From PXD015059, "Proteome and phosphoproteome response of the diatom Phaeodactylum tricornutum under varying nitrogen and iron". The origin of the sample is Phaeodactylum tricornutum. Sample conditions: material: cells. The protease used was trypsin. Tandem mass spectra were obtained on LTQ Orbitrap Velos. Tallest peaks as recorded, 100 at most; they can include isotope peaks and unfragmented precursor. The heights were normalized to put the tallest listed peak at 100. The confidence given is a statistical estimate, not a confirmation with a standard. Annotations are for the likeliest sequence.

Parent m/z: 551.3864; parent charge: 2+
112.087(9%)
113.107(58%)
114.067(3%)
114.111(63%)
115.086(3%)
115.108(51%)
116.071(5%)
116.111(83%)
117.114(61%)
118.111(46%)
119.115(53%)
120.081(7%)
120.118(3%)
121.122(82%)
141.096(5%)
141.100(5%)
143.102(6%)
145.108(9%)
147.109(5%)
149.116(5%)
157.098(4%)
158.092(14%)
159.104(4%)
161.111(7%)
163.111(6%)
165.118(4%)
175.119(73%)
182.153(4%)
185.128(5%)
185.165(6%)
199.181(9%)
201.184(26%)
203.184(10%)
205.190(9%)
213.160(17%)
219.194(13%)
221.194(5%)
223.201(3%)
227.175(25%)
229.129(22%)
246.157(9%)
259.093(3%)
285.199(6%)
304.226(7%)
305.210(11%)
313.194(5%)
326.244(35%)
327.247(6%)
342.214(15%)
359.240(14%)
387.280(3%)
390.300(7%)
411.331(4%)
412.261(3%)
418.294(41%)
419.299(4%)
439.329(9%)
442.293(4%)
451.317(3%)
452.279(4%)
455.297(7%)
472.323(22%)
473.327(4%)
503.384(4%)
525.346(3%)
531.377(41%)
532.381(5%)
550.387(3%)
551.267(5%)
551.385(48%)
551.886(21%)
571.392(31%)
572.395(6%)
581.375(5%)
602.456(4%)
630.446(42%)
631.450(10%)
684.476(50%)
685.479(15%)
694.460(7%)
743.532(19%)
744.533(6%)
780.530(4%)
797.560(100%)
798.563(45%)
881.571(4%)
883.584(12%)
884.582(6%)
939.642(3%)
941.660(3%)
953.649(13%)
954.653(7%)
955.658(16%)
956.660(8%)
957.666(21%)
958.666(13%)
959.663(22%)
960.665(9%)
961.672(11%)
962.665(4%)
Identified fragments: y1 +R 175.119, y2 +A 246.157, y3 +L 359.240, y4 +L 472.323, y5 +V 571.392, y6 +L 684.476, b1 +[+304.2054]-L 418.294, b2 +L 531.377, b3 +V 630.446, b4 +L 743.532, y1-NH3 158.092, y2-NH3 229.129, y3-NH3 342.214, y4-NH3 455.297, a1 390.300, a2 503.384, a3 602.456, precursor++ 551.385, internal-LA 185.128, internal-LV-CO 185.165, internal-LL-CO 199.181, internal-LV 213.160, internal-LL 227.175, internal-LVL 326.244, internal-LVLL 439.329, imm. R-NH3 112.087, intact tag 305.210, reporter 113.107, reporter 114.111, reporter 115.108, reporter 116.111, reporter 117.114, reporter 118.111, reporter 119.115, reporter 120.118, reporter 121.122, internal-LVL 13C 327.247, b1 13C 419.299, y4 13C 473.327, b2 13C 532.381, precursor++ 13C 551.886, y5 13C 572.395, b3 13C 631.450, y6 13C 685.479, b4 13C 744.533
Leading candidate: [+304.2054]-LLVLLAR
Probability: 0.98
Molecular formula: C45[13C]7H96N13[15N]O11; Backbone bonds with an ion: 6 of 6; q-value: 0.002; Source protein: Nucleotide exchange factor Fes1 domain-containing protein (PHATRDRAFT_47062, B7G2B4); Location: 337-343; Organism: Phaeodactylum tricornutum; Observed mass: 1100.758 Da